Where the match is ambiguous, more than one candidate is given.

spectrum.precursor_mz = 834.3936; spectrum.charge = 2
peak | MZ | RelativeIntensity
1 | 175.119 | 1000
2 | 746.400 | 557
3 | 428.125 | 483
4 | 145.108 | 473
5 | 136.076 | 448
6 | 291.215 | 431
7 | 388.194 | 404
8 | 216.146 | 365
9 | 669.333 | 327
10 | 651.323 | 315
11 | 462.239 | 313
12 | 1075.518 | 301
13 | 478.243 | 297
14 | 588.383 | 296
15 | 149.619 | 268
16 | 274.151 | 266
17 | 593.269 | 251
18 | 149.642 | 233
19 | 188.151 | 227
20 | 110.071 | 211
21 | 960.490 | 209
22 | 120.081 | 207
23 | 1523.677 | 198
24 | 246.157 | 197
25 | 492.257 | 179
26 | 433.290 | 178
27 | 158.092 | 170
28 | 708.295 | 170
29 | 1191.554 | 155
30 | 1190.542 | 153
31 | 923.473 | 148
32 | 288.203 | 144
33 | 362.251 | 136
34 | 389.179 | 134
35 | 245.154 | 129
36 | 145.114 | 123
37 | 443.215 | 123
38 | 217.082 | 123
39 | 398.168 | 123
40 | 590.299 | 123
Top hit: [+144.1021]-AFDN[+0.9840]DVDALC[+57.0215]NLR
Probability correct: 99%
Explained intensity: 44%
Bonds covered: 7 of 12
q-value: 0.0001
Source protein: Propionyl-CoA carboxylase beta chain, mitochondrial (Pccb, Q99MN9)
Protein positions: 262-274
Protein's organism: Mus musculus
Precursor neutral mass: 1666.773 Da
Stretches of unproven order: F2-D3, V6-D7, A8-N11
Annotation: 175.119 -> y1+ | 746.400 -> y6+ | 145.108 -> whole tag | 216.146 -> b1+ | 1075.518 -> y9+ | 478.243 -> b3+ | 593.269 -> b4+ | 188.151 -> a1+ | 960.490 -> y8+ | 120.081 -> imm. F | 158.092 -> y1-NH3+ | 708.295 -> b5+ | 1191.554 -> y10+ 13C | 1190.542 -> y10+ | 288.203 -> y2+

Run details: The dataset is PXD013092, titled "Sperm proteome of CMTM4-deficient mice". The biological source of the sample is Mus musculus. Recorded for this sample: material: sperm; itraq mix: Cmtm4 knockout and wild type. The proteins underwent trypsin digestion. Mass spectrometer used: Q Exactive.